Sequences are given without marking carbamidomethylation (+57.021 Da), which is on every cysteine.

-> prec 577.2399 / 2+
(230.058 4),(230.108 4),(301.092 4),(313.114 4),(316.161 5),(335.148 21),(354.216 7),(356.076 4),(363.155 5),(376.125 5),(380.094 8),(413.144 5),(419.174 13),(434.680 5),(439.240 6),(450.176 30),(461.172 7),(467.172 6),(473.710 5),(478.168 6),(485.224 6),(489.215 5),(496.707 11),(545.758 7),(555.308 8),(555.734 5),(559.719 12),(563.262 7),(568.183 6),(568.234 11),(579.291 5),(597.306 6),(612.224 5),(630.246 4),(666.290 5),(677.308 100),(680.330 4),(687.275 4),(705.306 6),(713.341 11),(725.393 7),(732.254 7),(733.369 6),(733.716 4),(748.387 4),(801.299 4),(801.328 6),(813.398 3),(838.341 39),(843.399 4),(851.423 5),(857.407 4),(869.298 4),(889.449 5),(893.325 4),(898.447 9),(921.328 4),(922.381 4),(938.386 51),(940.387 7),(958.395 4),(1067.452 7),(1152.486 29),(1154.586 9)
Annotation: 335.148 = y2 +CR, 450.176 = y3 +D, 563.262 = y4 +L, 677.308 = y5 +N, 419.174 = y6^2+ +C, 938.386 = y7 +T, 496.707 = y8-17^2+, 687.275 = b7-17, 801.328 = b8-18, 568.234 = parent-18^2+, 489.215 = int. TCNL
Shortlist:
1) SGATCNLDCR: confident
PTMs: only the fixed ones
Formula: C42H72N16O18S2
Theoretical neutral mass: 1152.4652 Da
Bond coverage: 6 of 9
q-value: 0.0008
Source protein: Multiple epidermal growth factor-like domains protein 6 (MEGF6, O75095)
Protein's organism: Homo sapiens

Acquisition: This sample is of Homo sapiens origin. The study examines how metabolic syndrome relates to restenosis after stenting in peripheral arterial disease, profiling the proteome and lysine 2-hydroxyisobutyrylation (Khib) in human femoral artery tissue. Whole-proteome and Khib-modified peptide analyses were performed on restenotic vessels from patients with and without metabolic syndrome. The protease used was trypsin. Run on timsTOF Pro. Processing: isotope clusters collapsed and converted to charge 1; other peaks left as measured.